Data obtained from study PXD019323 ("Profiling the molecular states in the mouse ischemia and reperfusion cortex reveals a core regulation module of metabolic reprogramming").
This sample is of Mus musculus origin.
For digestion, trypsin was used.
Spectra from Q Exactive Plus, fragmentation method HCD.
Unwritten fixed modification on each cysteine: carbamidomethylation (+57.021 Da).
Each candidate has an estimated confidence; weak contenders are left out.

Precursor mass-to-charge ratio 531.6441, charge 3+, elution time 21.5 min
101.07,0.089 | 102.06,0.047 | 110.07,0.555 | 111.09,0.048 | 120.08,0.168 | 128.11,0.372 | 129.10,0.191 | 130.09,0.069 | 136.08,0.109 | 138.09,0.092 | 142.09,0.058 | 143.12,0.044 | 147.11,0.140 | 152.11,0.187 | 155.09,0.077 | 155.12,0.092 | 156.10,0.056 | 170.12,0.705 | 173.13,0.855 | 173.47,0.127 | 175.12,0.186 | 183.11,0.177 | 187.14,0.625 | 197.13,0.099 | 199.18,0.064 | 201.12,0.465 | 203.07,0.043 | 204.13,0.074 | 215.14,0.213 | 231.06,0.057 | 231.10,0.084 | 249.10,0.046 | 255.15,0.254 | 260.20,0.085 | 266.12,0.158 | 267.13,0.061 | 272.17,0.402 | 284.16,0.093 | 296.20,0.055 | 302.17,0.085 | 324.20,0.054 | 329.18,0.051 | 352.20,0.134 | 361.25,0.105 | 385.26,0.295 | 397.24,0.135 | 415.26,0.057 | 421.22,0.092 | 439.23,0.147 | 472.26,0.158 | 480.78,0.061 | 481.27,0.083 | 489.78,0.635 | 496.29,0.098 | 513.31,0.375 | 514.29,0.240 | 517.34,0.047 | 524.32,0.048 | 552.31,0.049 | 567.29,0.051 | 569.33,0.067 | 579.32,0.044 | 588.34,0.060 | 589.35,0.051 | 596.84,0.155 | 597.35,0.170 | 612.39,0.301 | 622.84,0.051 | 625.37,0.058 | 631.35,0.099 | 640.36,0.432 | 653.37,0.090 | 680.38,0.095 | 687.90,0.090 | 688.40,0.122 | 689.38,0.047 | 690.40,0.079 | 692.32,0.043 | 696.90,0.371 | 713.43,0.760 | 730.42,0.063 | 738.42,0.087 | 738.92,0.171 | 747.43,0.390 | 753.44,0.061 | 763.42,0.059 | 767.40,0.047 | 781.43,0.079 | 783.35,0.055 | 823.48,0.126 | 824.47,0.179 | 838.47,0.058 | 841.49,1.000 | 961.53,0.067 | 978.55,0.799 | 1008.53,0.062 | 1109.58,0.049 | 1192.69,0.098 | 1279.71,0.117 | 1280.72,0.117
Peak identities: 841.49 (y7) | 173.13 (a2) | 978.55 (y8) | 713.43 (y6) | 489.78 (y8++) | 187.14 (int. TL-CO) | 110.07 (imm H) | 201.12 (b2) | 640.36 (y10++) | 272.17 (y2) | 747.43 (y12++) | 513.31 (y4) | 696.90 (y11++) | 612.39 (y5) | 385.26 (y3) | 255.15 (y2-NH3) | 215.14 (int. TL) | 175.12 (y1) | 824.47 (y7-NH3) | 183.11 (b2-H2O) | 738.92 (y12-NH3++) | 597.35 (y9++ isotope) | 266.12 (int. HQ) | 596.84 (y9++) | 439.23 (int. SK(+86.04)H) | 397.24 (int. LSK(+86.04)-H2O) | 352.20 (int. K(+86.04)H) | 823.48 (y7-H2O) | 688.40 (y11-H2O++ isotope) | 1279.71 (y10) | 1280.72 (y10 isotope) | 197.13 (int. TL-H2O) | 631.35 (y10-H2O++) | 496.29 (y4-NH3) | 1192.69 (y9) | 284.16 (int. SK(+86.04)-H2O) | 421.22 (int. SK(+86.04)H-H2O) | 687.90 (y11-H2O++) | 101.07 (imm Q) | 738.42 (y12-H2O++) | 302.17 (int. SK(+86.04)) | 481.27 (y8-NH3++) | 961.53 (y8-NH3) | 480.78 (y8-H2O++) | 588.34 (y9-NH3++) | 415.26 (int. LSK(+86.04)) | 296.20 (b3-H2O) | 324.20 (int. K(+86.04)H-CO) | 567.29 (int. SK(+86.04)HQ) | 329.18 (int. QTV) | 552.31 (int. LSK(+86.04)H)
Peptide matches:
  VTLSK(+86.04)HQTVQLPR (strong)
Modified residues: hydroxyisobutyrylation on K5
Theoretical neutral mass: 1591.9046 Da
Mass error: +3.7 ppm
Explained intensity: 72%
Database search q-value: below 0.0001
From protein: Polypyrimidine tract-binding protein 2 (Ptbp2, Q91Z31)
Protein positions: 407-419
Taxon: Mus musculus
Order taken from the database: none